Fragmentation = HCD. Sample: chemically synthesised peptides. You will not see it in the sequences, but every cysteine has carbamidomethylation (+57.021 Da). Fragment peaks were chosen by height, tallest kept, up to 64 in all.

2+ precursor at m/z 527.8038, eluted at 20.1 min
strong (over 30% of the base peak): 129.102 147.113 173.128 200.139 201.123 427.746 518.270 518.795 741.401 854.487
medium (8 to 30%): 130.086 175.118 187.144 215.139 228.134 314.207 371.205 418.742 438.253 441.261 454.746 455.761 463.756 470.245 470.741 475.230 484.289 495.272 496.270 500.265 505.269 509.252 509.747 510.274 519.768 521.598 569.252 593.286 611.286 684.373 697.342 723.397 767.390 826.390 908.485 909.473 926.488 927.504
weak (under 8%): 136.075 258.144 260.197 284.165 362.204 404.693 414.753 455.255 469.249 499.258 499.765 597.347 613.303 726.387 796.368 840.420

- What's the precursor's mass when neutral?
  It is 1053.593 Da, since (m/z − 1.00728) × 2 gives that value.

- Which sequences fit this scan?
  SLLGSKQGHK
Probability correct: 0.99

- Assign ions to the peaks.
  518.795 precursor-H2O++
427.746 y8++
129.102 y1-H2O
741.401 y7
201.123 b2
173.128 a2
854.487 y8
147.113 y1
418.742 y8-H2O++
908.485 b9
484.289 y9++
454.746 b9++
130.086 y1-NH3
684.373 y6
371.205 y7++
723.397 y7-H2O
314.207 b3
469.249 y4
258.144 int. LGS
362.204 y7-H2O++
597.347 y5

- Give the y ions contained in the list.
  y1, y4, y5, y6, y7, y8 and y9.

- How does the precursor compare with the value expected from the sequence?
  0.0 ppm, based on a calculated m/z of 527.8038.

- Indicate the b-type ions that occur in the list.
  b2, b3 and b9.